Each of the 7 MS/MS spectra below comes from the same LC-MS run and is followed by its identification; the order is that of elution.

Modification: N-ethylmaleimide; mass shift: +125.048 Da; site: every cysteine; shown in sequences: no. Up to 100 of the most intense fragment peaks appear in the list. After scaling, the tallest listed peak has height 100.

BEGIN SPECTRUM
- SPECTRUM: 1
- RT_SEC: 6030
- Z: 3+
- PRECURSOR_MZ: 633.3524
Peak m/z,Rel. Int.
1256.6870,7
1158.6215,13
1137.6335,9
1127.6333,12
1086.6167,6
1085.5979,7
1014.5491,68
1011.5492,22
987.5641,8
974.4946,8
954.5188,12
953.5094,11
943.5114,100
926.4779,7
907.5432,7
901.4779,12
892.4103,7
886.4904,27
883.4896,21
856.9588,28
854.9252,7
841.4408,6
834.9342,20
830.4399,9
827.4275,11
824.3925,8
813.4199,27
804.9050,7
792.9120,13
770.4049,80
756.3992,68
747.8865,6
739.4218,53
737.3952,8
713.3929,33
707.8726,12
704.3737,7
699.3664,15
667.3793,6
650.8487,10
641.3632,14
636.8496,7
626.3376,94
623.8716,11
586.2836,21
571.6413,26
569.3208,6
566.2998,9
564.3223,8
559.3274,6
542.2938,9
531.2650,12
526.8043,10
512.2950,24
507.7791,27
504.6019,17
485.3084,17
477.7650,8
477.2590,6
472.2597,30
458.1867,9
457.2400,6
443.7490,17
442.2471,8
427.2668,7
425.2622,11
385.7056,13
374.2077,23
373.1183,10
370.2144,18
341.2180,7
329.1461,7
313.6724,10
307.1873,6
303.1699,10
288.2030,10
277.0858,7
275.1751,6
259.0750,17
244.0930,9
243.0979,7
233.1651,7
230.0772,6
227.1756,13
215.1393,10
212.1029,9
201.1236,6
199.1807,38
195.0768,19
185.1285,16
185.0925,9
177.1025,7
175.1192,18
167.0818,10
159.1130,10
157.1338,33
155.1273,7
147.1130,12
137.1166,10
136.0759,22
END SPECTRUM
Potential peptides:
#1 AIKNDVEIAGFINSHIR picked at isotope +1, 99%
Organism: Drosophila melanogaster
Fragment matches:
943.5114 → y8
626.3376 → y5
770.4049 → b7
1014.5491 → y9
739.4218 → y6
157.1338 → a2
472.2597 → y8^2
856.9588 → y15^2
886.4904 → y7
507.7791 → y9^2
571.6413 → y15^3
512.2950 → y4
1011.5492 → b10
883.4896 → b8
175.1192 → y1
370.2144 → y6^2
443.7490 → y7^2
185.1285 → b2
641.3632 → b6
792.9120 → y14^2
385.7056 → b7^2
1158.6215 → b11
954.5188 → b9
1127.6333 → y10
425.2622 → y3
313.6724 → y5^2
288.2030 → y2
542.2938 → b5
458.1867 → internal NDVE
564.3223 → y10^2
442.2471 → b8^2
477.7650 → b9^2
329.1461 → internal NDV
926.4779 → y8-NH3
1256.6870 → y11
427.2668 → b4
457.2400 → internal KNDV
230.0772 → internal ND

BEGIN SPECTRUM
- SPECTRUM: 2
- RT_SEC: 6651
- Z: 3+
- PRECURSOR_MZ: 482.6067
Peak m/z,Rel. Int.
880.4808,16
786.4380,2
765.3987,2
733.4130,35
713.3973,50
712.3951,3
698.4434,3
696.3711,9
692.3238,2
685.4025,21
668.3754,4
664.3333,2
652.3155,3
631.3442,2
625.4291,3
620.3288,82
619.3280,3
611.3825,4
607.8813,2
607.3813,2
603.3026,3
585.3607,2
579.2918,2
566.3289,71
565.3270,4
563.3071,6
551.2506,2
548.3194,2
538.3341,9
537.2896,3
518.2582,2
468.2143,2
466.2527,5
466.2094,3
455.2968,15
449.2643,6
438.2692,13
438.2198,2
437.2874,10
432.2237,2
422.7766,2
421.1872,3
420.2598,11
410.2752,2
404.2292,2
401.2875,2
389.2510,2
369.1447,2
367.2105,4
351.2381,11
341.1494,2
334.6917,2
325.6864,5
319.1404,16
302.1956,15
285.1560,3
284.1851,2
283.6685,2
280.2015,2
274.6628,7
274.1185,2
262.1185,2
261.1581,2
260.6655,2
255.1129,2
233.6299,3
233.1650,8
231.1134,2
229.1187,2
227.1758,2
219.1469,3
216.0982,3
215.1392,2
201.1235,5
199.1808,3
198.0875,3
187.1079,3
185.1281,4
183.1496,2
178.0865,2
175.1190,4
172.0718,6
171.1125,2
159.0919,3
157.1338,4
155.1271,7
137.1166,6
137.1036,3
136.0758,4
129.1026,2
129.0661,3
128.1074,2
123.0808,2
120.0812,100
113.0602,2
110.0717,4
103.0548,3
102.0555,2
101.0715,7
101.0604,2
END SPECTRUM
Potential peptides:
#1 R(+10)LASQFIGNFFK(+8), 99%
Organism: Drosophila melanogaster
Fragment matches:
120.0812 → imm F
620.3288 → y5
566.3289 → b5
713.3973 → b6
733.4130 → y6
685.4025 → a6
319.1404 → internal GNF
880.4808 → y7
302.1956 → y2
438.2692 → b4
420.2598 → b4-H2O
351.2381 → b3
538.3341 → a5
696.3711 → b6-NH3
233.1650 → internal FI-CO
274.6628 → b5-H2O^2
101.0715 → imm Q
155.1271 → y1
172.0718 → internal GN
449.2643 → y3
137.1166 → y1-H2O
563.3071 → y4
185.1281 → internal LA
157.1338 → internal LA-CO
367.2105 → y6^2
466.2094 → internal GNFF
285.1560 → internal IGN
198.0875 → internal SQ-H2O
603.3026 → y5-NH3
216.0982 → internal SQ
280.2015 → b2
283.6685 → b5^2
548.3194 → b5-H2O
631.3442 → y11-H2O^2
261.1581 → internal FI
262.1185 → internal NF
284.1851 → y2-H2O
410.2752 → a4
432.2237 → internal FIGN
171.1125 → internal IG

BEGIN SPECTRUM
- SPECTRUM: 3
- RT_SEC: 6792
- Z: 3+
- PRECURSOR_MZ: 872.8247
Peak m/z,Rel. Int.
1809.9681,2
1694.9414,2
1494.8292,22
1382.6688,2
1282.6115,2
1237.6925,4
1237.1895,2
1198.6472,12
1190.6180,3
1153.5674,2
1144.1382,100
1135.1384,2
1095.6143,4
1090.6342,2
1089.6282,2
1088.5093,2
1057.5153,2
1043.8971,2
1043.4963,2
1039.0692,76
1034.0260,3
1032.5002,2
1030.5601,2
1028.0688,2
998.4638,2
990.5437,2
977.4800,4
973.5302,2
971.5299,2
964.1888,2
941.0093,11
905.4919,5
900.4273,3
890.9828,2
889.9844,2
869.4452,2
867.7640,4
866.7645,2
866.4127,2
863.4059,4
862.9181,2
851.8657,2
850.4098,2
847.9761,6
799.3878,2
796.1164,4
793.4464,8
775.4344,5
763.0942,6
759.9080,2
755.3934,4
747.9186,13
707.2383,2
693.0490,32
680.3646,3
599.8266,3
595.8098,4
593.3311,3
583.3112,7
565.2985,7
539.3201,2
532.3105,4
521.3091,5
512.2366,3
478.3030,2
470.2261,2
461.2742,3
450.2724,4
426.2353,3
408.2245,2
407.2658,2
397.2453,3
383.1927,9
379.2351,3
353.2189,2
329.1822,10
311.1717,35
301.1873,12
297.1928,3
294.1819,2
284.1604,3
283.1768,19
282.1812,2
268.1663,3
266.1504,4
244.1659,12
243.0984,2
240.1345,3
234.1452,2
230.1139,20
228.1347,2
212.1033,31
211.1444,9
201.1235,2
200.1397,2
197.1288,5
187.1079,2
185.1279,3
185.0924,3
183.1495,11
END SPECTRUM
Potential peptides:
#1 AASVPIPVADSIPAKPQAAEAVANISK picked at isotope +1, 99%
Organism: Drosophila melanogaster
Fragment matches:
1144.1382 → y23^2
1039.0692 → y21^2
311.1717 → b4-H2O
212.1033 → b3-H2O
1494.8292 → y15
230.1139 → b3
747.9186 → y15^2
1198.6472 → y12
301.1873 → a4
183.1495 → internal PI-CO
941.0093 → y19^2
329.1822 → b4
383.1927 → internal PVAD
211.1444 → internal PI
583.3112 → internal PVADSI
847.9761 → y17^2
197.1288 → internal VP
521.3091 → b6-H2O
905.4919 → y18^2
266.1504 → internal SVP-H2O
1237.6925 → y25^2 iso1
1095.6143 → y22^2
796.1164 → y24^3
532.3105 → y5
426.2353 → b5
297.1928 → internal PAK
593.3311 → internal PIPVAD
599.8266 → y12^2
268.1663 → internal PVA
461.2742 → y4
284.1604 → internal SVP
397.2453 → internal SVPI
470.2261 → internal PVADS
539.3201 → b6
1030.5601 → y21-NH3^2
407.2658 → internal VPIP
234.1452 → y2
990.5437 → y20^2
973.5302 → y10
200.1397 → internal AK
228.1347 → internal NI
408.2245 → b5-H2O
282.1812 → internal IPA
478.3030 → internal PIPVA
1237.1895 → y25^2
1694.9414 → y17
187.1079 → internal SV
201.1235 → internal SI
1135.1384 → y23-H2O^2
1809.9681 → y18

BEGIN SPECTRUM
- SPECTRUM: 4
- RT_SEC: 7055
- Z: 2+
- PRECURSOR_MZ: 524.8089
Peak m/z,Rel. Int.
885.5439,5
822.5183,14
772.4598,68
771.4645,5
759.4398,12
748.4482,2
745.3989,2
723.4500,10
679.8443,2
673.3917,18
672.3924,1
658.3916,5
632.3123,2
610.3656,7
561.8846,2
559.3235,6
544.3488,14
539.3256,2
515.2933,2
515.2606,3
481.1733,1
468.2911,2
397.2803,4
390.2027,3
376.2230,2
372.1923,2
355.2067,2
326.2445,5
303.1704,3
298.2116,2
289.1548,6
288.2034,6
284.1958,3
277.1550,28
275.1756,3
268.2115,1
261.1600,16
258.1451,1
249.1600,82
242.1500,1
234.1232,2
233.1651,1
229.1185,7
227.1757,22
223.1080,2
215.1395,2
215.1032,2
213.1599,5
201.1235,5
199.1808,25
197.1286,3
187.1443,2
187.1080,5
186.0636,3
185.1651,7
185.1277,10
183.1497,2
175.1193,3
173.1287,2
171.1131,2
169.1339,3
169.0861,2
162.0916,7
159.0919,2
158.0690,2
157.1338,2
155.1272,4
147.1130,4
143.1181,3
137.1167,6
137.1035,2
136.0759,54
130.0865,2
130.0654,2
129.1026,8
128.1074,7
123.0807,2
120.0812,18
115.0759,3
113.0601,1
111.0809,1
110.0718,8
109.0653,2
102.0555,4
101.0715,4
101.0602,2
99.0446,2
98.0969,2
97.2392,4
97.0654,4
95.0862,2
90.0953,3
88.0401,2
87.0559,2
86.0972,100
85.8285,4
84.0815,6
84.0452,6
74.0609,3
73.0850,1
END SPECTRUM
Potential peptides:
#1 YIVEFLVR(+10), 99%
Organism: Drosophila melanogaster
Fragment matches:
86.0972 → imm L/I
249.1600 → a2
772.4598 → y6
136.0759 → imm Y
277.1550 → b2
120.0812 → imm F
673.3917 → y5
261.1600 → internal FL
544.3488 → y4
185.1277 → y1
185.1651 → internal IV-CO
229.1185 → internal VE
84.0452 → imm E-H2O
213.1599 → internal IV
885.5439 → y7
201.1235 → internal VE-CO
102.0555 → imm E
397.2803 → y3
390.2027 → internal EFL
284.1958 → y2
372.1923 → internal EFL-H2O
376.2230 → b3
233.1651 → internal FL-CO

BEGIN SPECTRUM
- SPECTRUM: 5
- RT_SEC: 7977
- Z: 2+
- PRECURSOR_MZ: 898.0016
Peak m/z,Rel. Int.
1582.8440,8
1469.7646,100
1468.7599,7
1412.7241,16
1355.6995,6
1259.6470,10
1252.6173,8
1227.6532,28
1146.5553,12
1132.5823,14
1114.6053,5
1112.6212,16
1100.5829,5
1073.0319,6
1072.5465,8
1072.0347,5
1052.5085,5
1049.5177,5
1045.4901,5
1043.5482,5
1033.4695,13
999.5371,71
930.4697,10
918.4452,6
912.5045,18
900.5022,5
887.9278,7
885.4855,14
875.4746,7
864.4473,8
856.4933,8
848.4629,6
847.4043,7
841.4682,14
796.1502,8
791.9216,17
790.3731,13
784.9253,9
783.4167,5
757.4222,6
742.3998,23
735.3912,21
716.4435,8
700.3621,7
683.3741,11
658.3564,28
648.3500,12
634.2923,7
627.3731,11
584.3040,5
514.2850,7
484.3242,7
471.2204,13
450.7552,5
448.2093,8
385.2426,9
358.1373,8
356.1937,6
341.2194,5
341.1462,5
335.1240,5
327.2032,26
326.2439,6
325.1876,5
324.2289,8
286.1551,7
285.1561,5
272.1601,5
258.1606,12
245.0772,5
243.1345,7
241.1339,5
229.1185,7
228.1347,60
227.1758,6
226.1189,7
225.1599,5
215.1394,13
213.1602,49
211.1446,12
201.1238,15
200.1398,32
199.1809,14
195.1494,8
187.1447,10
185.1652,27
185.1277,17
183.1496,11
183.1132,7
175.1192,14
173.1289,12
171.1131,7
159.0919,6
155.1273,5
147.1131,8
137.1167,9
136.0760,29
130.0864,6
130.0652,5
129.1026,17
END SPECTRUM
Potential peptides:
#1 VLIGGQDISAVDLESLR(+10), 99%
Fragment matches:
1469.7646 → y14
999.5371 → y9
228.1347 → internal IGG
213.1602 → b2
1227.6532 → y11
185.1652 → a2
742.3998 → y6
912.5045 → y8
791.9216 → y15^2
185.1277 → y1
1412.7241 → y13
1112.6212 → y10
841.4682 → y7
627.3731 → y5
683.3741 → b7
385.2426 → y3
1582.8440 → y15
358.1373 → internal GGQD
195.1494 → b2-H2O
514.2850 → y4
326.2439 → b3
356.1937 → internal IGGQ
848.4629 → y16^2
1355.6995 → y12
341.2194 → internal LIGG
272.1601 → internal ISA
783.4167 → y15-NH3^2

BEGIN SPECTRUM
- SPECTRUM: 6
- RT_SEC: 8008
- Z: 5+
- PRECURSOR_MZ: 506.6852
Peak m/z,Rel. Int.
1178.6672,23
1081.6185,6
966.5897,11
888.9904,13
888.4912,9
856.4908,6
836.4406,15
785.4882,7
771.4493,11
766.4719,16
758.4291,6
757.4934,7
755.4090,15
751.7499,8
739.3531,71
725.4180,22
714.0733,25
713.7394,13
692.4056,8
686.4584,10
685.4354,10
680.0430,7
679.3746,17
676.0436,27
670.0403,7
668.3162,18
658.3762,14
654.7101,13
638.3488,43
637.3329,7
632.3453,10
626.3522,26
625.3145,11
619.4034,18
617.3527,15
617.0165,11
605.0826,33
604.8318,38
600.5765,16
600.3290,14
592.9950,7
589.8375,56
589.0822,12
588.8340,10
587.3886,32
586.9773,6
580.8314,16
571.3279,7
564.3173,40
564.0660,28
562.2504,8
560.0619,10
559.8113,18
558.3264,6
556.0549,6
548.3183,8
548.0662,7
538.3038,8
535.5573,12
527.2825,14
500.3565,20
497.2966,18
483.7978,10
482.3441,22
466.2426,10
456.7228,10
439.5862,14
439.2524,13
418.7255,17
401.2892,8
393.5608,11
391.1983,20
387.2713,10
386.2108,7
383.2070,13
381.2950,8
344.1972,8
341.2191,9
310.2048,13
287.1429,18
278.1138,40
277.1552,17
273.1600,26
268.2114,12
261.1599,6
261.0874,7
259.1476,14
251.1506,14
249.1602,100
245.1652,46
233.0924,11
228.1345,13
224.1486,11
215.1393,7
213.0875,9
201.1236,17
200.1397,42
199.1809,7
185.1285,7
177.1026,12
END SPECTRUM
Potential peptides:
#1 LYNLLHM(ox)LNSK(+8)PDSLFHTLLK(+8), 99%
Organism: Drosophila melanogaster
Fragment matches:
249.1602 → a2
589.8375 → y10^2
638.3488 → y16^3
676.0436 → y17^3
714.0733 → y18^3 iso1
1178.6672 → y10
482.3441 → y4
391.1983 → b3
619.4034 → y5
277.1552 → b2
766.4719 → y6
580.8314 → y10-H2O^2
259.1476 → b2-H2O
310.2048 → y5^2
713.7394 → y18^3
888.9904 → y15^2 iso1
268.2114 → y2
966.5897 → y8
393.5608 → y10^3
483.7978 → y8^2
888.4912 → y15^2
341.2191 → internal NLL
381.2950 → y3
751.7499 → y19^3
692.4056 → y12-H2O^2
758.4291 → y13^2
1081.6185 → y9
856.4908 → y15-CH4SO^2

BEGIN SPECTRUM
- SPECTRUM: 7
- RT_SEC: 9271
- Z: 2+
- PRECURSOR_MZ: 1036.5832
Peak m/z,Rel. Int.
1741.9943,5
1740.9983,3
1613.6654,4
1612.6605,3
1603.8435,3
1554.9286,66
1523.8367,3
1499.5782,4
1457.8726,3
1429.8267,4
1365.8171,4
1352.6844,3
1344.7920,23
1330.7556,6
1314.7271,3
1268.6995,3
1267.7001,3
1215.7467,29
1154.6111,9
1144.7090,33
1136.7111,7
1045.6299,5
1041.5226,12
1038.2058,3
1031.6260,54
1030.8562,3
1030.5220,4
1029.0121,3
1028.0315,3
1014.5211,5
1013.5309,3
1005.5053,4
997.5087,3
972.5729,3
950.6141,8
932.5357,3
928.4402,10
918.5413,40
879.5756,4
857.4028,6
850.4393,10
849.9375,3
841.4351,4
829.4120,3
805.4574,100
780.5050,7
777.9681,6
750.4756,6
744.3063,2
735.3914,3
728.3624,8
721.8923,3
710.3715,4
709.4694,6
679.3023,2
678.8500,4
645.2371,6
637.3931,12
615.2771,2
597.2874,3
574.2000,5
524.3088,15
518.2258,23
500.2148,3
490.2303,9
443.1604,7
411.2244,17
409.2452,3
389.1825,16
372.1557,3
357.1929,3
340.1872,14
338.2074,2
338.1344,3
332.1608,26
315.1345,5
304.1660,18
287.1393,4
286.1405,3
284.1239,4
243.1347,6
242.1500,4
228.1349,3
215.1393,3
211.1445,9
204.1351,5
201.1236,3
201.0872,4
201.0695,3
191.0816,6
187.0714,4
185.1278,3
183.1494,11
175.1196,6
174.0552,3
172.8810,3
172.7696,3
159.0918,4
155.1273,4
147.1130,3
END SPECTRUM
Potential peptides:
#1 W(diox)LGEPIEAIIIPSSLFVR, 90%
Fragment matches:
805.4574 → y7
1554.9286 → y14
1031.6260 → y9
918.5413 → y8
1144.7090 → y10
1215.7467 → y11
332.1608 → b2
518.2258 → b4
1344.7920 → y12
304.1660 → a2
411.2244 → internal PIEA
389.1825 → b3
524.3088 → internal PIEAI
340.1872 → internal EPI
1041.5226 → b9
637.3931 → internal PIEAII
183.1494 → internal PI-CO
928.4402 → b8
211.1445 → internal PI
490.2303 → a4
1154.6111 → b10
728.3624 → b6
175.1196 → y1
777.9681 → y14^2
857.4028 → b7
191.0816 → a1
243.1347 → internal IE
1741.9943 → y16 iso1
201.0872 → internal EA
159.0918 → imm W
284.1239 → internal GEP
187.0714 → internal GE
185.1278 → internal AI
1268.6995 → b11 iso1
201.1236 → internal SL
1267.7001 → b11
215.1393 → internal IE-CO
1740.9983 → y16
1013.5309 → a9
1457.8726 → y13
829.4120 → a7
500.2148 → b4-H2O
615.2771 → b5

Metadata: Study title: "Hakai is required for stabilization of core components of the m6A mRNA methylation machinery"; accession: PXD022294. Sample species: Drosophila melanogaster. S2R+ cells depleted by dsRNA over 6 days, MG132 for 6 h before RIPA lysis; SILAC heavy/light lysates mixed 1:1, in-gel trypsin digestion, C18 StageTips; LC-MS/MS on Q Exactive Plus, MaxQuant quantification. Cleavage enzyme: trypsin. MS instrument: Q Exactive Plus | fragmentation: HCD.